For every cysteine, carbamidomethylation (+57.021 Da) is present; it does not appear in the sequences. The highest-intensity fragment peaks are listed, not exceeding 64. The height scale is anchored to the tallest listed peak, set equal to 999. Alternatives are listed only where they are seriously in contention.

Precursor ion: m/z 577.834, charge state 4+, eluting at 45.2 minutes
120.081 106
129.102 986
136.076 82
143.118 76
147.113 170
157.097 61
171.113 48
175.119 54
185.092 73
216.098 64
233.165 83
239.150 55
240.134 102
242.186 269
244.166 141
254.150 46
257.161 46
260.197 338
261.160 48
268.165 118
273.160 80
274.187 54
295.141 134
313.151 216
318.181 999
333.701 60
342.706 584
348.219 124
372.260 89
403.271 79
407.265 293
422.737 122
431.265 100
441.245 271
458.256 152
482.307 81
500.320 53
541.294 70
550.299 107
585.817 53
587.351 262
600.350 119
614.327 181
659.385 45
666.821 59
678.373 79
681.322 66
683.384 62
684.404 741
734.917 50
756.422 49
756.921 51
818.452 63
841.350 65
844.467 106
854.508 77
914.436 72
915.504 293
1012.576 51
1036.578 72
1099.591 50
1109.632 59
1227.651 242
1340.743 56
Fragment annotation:
147.113: y1 +K
244.166: y2 +P
372.260: y3 +K
500.320: y4 +Q
587.351: y5 +S
684.404: y6 +P
342.706: y6^2
854.508: y8 +GL
1012.576: y10 +SA
1109.632: y11 +P
683.384: y14^2 +GQA
157.097: b1 +(carb)-L
600.350: b11^2
756.422: b15^2
482.307: y4-18
333.701: y6-18^2
268.165: b2-17
129.102: a1
143.118: int. GL-28
171.113: int. GL
185.092: int. PS
216.098: int. SQ
257.161: int. QK
295.141: int. PSQ-18
313.151: int. PSQ
441.245: int. PSQK
659.385: int. PPTLIH
756.921: b15^2 13C
Call: (carb)-LKPPTLIHGQAPSAGLPSQKPK (confidence 99%)
PTMs: carbamylation on the N-terminus; Formula: C104H174N30O29; Monoisotopic mass: 2307.3063 Da; Matched intensity: 50%; Protein: Ran-binding protein 3 (RANBP3, Q9H6Z4); Organism: Homo sapiens; Neutral mass: 2307.307 Da; Order not shown by the fragments: K2-H8, G9-A11, S13-A14

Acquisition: The sample is from Homo sapiens. Conditions of this sample: clinical group: histologically normal; time: adult; material: CD4+ T cells; extract: basic reversed-phase peptide fractionation; method: basic reversed-phase fractionation, LTQ Orbitrap Elite; fraction: 13. Digestion: trypsin. Fragmented using HCD.